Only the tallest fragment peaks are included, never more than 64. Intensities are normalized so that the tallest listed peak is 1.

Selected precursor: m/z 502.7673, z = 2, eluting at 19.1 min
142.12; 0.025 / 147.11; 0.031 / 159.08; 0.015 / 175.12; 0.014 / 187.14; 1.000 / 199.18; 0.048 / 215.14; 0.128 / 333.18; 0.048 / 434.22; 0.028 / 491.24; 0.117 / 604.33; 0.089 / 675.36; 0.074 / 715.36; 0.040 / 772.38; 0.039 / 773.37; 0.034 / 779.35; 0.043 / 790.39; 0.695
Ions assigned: 147.11 [y1] | 333.18 [y3] | 434.22 [y4] | 491.24 [y5] | 604.33 [y6] | 675.36 [y7] | 790.39 [y8] | 215.14 [b2] | 772.38 [y8-H2O] | 773.37 [y8-NH3] | 187.14 [a2] | 159.08 [GT internal]
Possible peptides:
1. TIDAIGTGEK, 0.75
2. TIDALGTGEK, 0.20

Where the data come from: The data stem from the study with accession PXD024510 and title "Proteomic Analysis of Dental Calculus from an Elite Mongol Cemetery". Conditions of this sample: organism: Homo sapiens; material: dental calculus (archaeological); extract: SP3 protein extraction, trypsin digest. Digest: trypsin. Spectrometer: Q Exactive.